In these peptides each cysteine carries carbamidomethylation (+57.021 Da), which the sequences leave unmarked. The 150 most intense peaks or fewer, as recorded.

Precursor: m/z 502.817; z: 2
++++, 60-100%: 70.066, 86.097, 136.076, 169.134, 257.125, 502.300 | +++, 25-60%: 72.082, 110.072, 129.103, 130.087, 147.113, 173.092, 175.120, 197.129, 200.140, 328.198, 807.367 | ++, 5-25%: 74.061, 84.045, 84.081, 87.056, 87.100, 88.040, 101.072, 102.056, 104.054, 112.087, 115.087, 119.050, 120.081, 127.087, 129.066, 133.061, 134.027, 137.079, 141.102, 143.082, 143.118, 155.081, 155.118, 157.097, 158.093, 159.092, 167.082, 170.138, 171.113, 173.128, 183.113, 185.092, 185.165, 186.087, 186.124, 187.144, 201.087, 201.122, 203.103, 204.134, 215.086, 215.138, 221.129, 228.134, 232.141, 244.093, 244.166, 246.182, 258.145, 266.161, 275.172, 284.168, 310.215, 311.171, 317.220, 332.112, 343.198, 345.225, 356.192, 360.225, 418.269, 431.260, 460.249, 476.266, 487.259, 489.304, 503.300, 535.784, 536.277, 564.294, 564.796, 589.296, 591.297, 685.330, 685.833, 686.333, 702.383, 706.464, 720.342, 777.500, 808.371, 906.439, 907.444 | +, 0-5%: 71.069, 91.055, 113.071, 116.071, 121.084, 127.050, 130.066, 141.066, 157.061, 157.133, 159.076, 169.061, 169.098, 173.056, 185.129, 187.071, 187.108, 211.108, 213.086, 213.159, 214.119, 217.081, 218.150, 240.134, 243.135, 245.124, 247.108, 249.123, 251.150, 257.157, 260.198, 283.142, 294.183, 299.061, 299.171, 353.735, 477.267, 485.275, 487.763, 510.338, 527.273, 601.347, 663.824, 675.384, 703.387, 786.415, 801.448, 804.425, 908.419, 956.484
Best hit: NIAPVLIHK (90%)
Theoretical neutral mass: 1003.6179 Da
Protein match: Caveolin-2 (cav-2, Q18879)
Protein positions: 200-208
Organism: Caenorhabditis elegans
Precursor neutral mass: 1003.619 Da
Order not shown by the fragments: N1-I2, P4-V5
Ion assignments: imm(P) 70.066 | imm(P) isotope 71.069 | imm(V) 72.082 | imm(K-NH3) 84.081 | imm(L/I) 86.097 | a1 87.056 | imm(L/I) isotope 87.100 | imm(H) 110.072 | y1-H2O 129.103 | y1-NH3 130.087 | y1 147.113 | a2 200.140 | b2-NH3 211.108 | b2 228.134 | y2-H2O 266.161 | y2 284.168 | b3 299.171 | internal PVL 310.215 | y6-NH3++ 345.225 | y6++ 353.735 | y4 510.338 | y6 706.464 | y7 777.500

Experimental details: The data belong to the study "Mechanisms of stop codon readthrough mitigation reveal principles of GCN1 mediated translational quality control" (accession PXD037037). The study covers Caenorhabditis elegans and Homo sapiens. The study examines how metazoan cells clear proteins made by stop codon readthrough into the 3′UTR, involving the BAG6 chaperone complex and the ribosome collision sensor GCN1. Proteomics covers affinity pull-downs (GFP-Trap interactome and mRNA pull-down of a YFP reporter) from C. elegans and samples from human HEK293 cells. The digest was prepared with trypsin. MS/MS on Q Exactive HF, fragmentation by HCD.